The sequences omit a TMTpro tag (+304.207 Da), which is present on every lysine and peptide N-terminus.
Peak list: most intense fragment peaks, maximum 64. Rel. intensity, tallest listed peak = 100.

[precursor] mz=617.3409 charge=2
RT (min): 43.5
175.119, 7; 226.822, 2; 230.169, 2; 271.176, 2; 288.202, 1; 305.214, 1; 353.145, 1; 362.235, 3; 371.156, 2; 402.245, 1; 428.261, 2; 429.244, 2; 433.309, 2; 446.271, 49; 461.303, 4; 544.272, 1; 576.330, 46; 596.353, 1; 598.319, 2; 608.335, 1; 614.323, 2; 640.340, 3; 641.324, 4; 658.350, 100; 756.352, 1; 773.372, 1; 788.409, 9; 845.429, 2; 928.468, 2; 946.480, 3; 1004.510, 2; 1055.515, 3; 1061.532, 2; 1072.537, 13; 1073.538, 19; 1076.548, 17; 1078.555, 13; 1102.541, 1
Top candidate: GVDPDGTLR (99%)
Mods: only the fixed ones
Formula: C46[13C]7H89N13[15N]2O18
Theoretical neutral mass: 1232.6686 Da
Error: -1.1 ppm
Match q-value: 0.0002
Measured neutral mass: 1232.667 Da
Assignments: 175.119 [y1 +R]; 288.202 [y2 +L]; 446.271 [y4 +GT]; 658.350 [y6 +PD]; 773.372 [y7 +D]; 362.235 [b1 +G]; 461.303 [b2 +V]; 576.330 [b3 +D]; 788.409 [b5 +PD]; 845.429 [b6 +G]; 946.480 [b7 +T]; 271.176 [y2-NH3]; 428.261 [y4-H2O]; 429.244 [y4-NH3]; 544.272 [y5-NH3]; 640.340 [y6-H2O]; 641.324 [y6-NH3]; 756.352 [y7-NH3]; 928.468 [b7-H2O]; 433.309 [a2]; 608.335 [p-H2O^2]; 371.156 [internal PDGT]; 305.214 [intact tag]

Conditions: Sample organism: Bdellovibrio bacteriovorus HD100. Protease used: trypsin. Instrument used: Orbitrap Fusion Lumos.